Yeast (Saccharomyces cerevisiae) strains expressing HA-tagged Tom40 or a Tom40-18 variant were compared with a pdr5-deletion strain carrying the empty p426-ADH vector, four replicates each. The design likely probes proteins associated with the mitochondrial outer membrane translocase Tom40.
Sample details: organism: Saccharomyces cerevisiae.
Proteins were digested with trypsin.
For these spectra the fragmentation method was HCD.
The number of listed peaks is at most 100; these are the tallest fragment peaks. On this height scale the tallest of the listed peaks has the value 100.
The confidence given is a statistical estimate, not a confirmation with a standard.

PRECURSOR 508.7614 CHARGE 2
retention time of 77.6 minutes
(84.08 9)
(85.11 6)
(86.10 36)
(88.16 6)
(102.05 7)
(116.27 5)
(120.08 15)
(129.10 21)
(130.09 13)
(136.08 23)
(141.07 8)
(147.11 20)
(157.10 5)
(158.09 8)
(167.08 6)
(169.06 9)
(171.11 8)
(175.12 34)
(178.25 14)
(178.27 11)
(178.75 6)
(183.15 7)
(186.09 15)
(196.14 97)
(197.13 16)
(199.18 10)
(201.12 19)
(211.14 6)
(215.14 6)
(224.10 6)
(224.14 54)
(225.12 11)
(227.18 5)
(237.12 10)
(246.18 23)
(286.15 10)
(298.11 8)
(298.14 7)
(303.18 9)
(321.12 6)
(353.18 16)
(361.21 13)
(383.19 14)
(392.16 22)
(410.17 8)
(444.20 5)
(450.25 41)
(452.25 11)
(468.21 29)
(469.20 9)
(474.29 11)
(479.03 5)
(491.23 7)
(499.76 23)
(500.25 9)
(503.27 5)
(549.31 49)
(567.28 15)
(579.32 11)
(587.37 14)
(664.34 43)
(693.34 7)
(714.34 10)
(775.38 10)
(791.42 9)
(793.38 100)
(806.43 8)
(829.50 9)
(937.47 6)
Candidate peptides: no confident match
Precursor neutral mass: 1015.508 Da